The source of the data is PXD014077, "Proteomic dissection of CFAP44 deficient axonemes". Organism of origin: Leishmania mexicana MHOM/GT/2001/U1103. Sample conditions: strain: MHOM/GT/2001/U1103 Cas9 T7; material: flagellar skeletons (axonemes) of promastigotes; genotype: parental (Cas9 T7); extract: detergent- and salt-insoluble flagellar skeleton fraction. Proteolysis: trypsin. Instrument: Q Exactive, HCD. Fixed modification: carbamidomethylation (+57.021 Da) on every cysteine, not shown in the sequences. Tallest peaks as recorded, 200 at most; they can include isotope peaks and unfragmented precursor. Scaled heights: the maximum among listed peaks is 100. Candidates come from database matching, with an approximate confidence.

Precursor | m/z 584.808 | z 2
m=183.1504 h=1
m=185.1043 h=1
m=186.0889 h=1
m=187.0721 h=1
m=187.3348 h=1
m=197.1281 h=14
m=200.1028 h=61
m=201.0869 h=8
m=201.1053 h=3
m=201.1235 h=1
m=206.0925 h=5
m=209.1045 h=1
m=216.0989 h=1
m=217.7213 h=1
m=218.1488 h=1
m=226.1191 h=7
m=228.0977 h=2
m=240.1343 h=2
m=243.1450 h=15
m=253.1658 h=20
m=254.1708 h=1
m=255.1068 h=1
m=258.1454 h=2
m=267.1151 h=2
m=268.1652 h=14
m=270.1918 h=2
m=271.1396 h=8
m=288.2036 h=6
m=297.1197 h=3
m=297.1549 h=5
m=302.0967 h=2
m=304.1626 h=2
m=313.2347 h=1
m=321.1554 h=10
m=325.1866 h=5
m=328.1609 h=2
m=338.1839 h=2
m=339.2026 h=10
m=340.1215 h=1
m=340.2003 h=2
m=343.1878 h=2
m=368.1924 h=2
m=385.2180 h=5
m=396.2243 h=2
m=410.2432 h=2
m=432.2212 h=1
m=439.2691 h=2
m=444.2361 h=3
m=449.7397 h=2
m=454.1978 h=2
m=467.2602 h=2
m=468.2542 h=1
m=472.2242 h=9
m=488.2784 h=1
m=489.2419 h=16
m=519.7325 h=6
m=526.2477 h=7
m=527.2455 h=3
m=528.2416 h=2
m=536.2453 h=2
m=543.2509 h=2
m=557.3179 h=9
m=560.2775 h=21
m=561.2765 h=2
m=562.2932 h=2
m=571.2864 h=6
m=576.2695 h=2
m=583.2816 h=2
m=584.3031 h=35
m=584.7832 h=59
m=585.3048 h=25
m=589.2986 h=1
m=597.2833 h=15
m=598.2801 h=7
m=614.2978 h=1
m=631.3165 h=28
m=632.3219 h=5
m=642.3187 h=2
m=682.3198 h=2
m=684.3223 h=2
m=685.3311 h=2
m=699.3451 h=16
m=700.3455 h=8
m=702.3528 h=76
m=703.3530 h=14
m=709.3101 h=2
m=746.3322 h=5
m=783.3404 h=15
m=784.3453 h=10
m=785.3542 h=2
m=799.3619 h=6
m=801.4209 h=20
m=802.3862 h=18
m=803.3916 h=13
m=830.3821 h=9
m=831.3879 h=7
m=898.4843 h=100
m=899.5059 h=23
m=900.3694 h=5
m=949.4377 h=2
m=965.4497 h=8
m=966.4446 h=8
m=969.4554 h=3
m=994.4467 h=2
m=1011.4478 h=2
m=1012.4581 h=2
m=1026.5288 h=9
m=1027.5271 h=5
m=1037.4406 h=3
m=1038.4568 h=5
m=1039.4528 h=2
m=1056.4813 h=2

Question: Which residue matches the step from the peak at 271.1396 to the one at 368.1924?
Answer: gap=97.0528; residue=proline (P); residue mass=97.0528

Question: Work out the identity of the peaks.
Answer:
- y_2, 304.1626
- y_4, 432.2212
- y_5, 489.2419
- y_6, 560.2775
- y_7, 631.3165
- y_8, 702.3528
- y_9, 801.4209
- y_10(2+), 449.7397
- y_12, 1026.5288
- b_3, 200.1028
- b_4, 271.1396
- b_5, 368.1924
- b_6, 467.2602
- y_6-NH3, 543.2509
- y_8-NH3, 685.3311
- a_4, 243.1450
- a_5, 340.2003
- a_6, 439.2691
- int. AGG, 186.0889
- int. PV, 197.1281
- int. AE, 201.0869
- int. GAP, 226.1191
- int. APV, 268.1652
- int. AGAP, 297.1549
- int. GAPV, 325.1866
- int. APVA, 339.2026
- b_3+i, 201.1053
- y_6+i, 561.2765
- y_7+i, 632.3219
- y_8+i, 703.3530
- y_12+i, 1027.5271

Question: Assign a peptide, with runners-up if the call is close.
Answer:
1. AAGAPVAAAGGAER (confident)
Looks chimeric with: LRDGEAGMYR, charge 2, m/z 584.28; its peaks: b_2 270.1918, y_2 338.1839, b_3 385.2180, y_4 526.2477, b_5 571.2864, y_5 597.2833, b_6 642.3187, b_7 699.3451, y_7 783.3404, b_8 830.3821